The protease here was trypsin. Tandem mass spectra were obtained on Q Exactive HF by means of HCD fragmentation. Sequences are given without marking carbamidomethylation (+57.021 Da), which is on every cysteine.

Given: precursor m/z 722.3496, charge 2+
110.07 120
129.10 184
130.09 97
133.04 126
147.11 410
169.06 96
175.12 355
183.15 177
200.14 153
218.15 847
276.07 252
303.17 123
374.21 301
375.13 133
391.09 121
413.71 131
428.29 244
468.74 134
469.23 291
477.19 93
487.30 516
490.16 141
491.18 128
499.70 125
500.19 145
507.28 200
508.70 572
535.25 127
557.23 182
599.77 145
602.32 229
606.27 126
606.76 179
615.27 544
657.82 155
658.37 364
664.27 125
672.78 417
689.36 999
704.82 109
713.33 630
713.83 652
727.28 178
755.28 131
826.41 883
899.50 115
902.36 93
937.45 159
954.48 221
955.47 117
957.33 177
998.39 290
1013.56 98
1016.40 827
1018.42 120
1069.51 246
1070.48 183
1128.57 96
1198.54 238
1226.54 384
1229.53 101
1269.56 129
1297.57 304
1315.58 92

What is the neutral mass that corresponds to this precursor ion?
With 1.00728 as the proton mass, (m/z − 1.00728) × 2 = 1442.685 Da.

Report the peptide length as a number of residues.
The peptide is 13 residues long.

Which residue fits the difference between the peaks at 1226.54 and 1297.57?
Taking the difference yields 71.03, in agreement with alanine (A), residue mass 71.04.

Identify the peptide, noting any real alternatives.
EGEDNSNRNPIAK
P(correct): 0.90

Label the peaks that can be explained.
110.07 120 ?
129.10 184 y1-H2O
130.09 97 y1-NH3
133.04 126 ?
147.11 410 y1
169.06 96 b2-H2O
175.12 355 ?
183.15 177 ?
200.14 153 y2-H2O
218.15 847 y2
276.07 252 ?
303.17 123 ?
374.21 301 ?
375.13 133 ?
391.09 121 ?
413.71 131 ?
428.29 244 y4
468.74 134 ?
469.23 291 ?
477.19 93 ?
487.30 516 ?
490.16 141 ?
491.18 128 ?
499.70 125 b9-H2O++
500.19 145 b9-NH3++
507.28 200 y9++
508.70 572 b9++
535.25 127 ?
557.23 182 b10++
599.77 145 ?
602.32 229 ?
606.27 126 ?
606.76 179 ?
615.27 544 ?
657.82 155 y12++
658.37 364 ?
664.27 125 ?
672.78 417 ?
689.36 999 ?
704.82 109 ?
713.33 630 parent-H2O++
713.83 652 parent-NH3++
727.28 178 ?
755.28 131 ?
826.41 883 ?
899.50 115 y8
902.36 93 b8
937.45 159 ?
954.48 221 ?
955.47 117 ?
957.33 177 ?
998.39 290 b9-H2O
1013.56 98 y9
1016.40 827 b9
1018.42 120 ?
1069.51 246 ?
1070.48 183 ?
1128.57 96 y10
1198.54 238 a11
1226.54 384 b11
1229.53 101 ?
1269.56 129 ?
1297.57 304 b12
1315.58 92 ?
Probable co-eluting peptide: VDCDQHSDIAQR, charge 2, m/z 722.31; its peaks: y1 175.12, y2 303.17, y3 374.21, b3 375.13, y4 487.30, b4 490.16, y5 602.32, y6 689.36, b6 755.28, y7 826.41, y8 954.48, b8 957.33, y10 1229.53